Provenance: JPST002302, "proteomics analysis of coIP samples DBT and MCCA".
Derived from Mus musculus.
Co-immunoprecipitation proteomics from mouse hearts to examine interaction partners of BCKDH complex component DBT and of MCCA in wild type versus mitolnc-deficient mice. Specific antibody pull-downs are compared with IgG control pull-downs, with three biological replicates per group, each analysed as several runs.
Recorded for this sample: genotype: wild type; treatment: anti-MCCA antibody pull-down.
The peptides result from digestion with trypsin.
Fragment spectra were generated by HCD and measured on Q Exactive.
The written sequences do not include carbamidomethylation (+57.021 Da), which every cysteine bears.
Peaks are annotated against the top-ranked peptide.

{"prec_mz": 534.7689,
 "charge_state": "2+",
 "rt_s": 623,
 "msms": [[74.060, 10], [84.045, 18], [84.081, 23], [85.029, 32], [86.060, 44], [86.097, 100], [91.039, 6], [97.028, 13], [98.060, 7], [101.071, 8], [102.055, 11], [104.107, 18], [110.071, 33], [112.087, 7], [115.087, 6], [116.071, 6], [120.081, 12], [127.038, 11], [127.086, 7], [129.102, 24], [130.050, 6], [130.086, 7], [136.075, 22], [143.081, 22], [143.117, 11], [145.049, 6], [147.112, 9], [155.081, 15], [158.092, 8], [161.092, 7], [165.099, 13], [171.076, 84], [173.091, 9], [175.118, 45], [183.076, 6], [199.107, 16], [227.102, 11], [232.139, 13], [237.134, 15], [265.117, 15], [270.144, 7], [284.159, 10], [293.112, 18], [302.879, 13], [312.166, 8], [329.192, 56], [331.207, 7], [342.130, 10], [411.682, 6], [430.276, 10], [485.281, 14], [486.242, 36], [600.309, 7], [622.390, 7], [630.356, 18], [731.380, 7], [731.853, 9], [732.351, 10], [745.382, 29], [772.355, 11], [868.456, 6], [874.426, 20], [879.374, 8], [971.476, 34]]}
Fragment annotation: 175.118 = y1+ +R, 232.139 = y2+ +G, 331.207 = y3+ +V, 430.276 = y4+ +V, 630.356 = y6+ +AE, 745.382 = y7+ +D, 874.426 = y8+ +E, 971.476 = y9+ +P, 486.242 = y9++, 158.092 = y1-NH3+, 84.045 = immonium E-H2O, 102.055 = immonium E, 112.087 = immonium R-NH3
Interpretation: PPEDAEVVGR (prob. 0.99)
Modifications: none
Calculated monoisotopic mass: 1067.5247 Da
Mass error: -1.4 ppm
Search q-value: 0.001
Protein: Obscurin (Obscn, A2AAJ9)
Species: Mus musculus
Observed mass: 1067.523 Da
Termini: one end was not made by the enzyme
Stretches of unproven order: A5-E6